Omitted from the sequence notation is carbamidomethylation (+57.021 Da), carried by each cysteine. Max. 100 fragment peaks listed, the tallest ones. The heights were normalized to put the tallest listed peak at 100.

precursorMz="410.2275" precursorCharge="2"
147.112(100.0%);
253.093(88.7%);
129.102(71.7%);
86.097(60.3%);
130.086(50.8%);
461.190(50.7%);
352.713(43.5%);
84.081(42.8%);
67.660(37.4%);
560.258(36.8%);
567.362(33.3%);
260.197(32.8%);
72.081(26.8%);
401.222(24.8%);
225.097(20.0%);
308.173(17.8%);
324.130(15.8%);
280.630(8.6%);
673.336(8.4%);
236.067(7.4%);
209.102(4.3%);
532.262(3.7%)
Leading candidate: DHAHVLK (99%)
Modified residues: none
Chemical formula: C36H58N12O10
Calculated mass: 818.4399 Da
Matched intensity: 94%
Bond coverage: 6 of 6
Protein: DUF934 domain-containing protein (PP_2370, Q88KC0)
Location: 42-48
Observed mass: 818.440 Da
Peak labels: 72.081 imm. V, 84.081 imm. K-NH3, 86.097 imm. L/I, 129.102 y1-H2O, 130.086 y1-NH3, 147.112 y1, 209.102 int. HA, 225.097 a2, 253.093 b2, 260.197 y2, 280.630 b5²⁺, 308.173 int. AHV, 324.130 b3, 352.713 y6²⁺, 401.222 precursor-H2O²⁺, 461.190 b4, 532.262 a5, 560.258 b5, 567.362 y5, 673.336 b6

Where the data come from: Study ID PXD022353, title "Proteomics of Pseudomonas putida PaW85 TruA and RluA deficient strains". Source species: Pseudomonas putida KT2440. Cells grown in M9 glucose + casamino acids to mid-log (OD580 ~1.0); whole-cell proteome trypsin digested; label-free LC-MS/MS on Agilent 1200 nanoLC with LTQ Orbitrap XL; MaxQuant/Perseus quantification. Recorded for this sample: strain: PaW85 (KT2440 isogenic); material: whole cells; genotype: truA deletion; medium: M9 glucose + casamino acids; time: mid-log phase. Digestion protease: trypsin. Spectrometer: LTQ Orbitrap XL.